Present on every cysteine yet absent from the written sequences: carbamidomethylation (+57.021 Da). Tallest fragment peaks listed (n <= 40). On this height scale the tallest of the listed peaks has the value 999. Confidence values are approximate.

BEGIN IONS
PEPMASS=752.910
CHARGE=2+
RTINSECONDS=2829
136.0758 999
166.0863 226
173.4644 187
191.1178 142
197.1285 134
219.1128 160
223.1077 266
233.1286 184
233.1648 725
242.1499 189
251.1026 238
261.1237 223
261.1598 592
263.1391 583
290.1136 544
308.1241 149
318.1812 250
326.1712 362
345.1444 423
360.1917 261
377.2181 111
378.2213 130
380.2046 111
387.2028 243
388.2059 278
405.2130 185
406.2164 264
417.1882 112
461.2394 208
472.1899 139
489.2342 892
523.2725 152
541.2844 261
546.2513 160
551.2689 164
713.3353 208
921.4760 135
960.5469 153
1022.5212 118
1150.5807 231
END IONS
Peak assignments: imm. Y = 136.0758, b3 = 242.1499, y9²⁺ = 461.2394, y9 = 921.4760, y10 = 1022.5212, y12 = 1150.5807
Peptide matches:
  AGIIGATGYAGGELVR, 90%
Monoisotopic mass: 1503.8045 Da | Cleavages seen: 4 of 15 | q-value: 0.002 | Measured neutral mass: 1503.805 Da

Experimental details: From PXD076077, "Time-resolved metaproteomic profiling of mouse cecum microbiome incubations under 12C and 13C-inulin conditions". The proteins were cleaved with trypsin. Mass spectrometer: Orbitrap Fusion. Fragmentation method: HCD.